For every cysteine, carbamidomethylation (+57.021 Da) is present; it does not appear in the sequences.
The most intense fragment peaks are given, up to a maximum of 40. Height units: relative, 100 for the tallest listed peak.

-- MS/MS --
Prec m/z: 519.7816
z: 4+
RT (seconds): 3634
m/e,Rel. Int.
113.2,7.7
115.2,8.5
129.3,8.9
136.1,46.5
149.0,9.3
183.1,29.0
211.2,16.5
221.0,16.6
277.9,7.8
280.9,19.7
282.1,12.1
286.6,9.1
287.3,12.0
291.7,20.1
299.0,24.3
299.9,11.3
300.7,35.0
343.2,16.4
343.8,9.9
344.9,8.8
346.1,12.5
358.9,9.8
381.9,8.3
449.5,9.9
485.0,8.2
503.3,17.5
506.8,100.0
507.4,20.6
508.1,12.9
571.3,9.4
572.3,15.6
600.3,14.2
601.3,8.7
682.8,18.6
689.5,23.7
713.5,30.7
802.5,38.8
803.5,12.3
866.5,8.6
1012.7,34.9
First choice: TDKASPIYGMPILDVEKAK [99%]
Modifications: none; Formula: C93H154N22O29S; Calculated monoisotopic mass: 2075.0973 Da; Precursor error: +0.0 ppm; Share of listed intensity explained: 50%; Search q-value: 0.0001; Organism: Methylorubrum extorquens; Order not fixed by the main ion series: T1-S5, Y8-M10, P11-I12, D14-K19
Peak identities: 506.8: y9^2; 136.1: immonium Y; 802.5: y7; 300.7: b6^2; 1012.7: y9; 713.5: b7; 689.5: y6; 682.8: y12^2; 503.3: b5; 600.3: b6; 803.5: y7 iso1

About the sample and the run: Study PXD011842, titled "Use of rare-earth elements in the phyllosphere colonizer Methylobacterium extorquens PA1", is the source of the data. Sample origin: Methylorubrum extorquens PA1. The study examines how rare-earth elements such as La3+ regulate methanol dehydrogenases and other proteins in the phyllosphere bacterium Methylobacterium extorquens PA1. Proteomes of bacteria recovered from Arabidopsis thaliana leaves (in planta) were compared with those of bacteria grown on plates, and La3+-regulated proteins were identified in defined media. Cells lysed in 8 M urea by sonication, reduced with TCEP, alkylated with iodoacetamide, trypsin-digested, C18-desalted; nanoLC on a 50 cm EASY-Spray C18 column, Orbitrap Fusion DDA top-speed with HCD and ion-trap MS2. Sample details: strain: PA1; material: bacterial cells; setting: in planta (Arabidopsis thaliana phyllosphere). The proteins had been digested by trypsin. Fragmentation by HCD; spectra measured on Orbitrap Fusion. Fragment masses are of low resolution, good to about 0.5 m/z.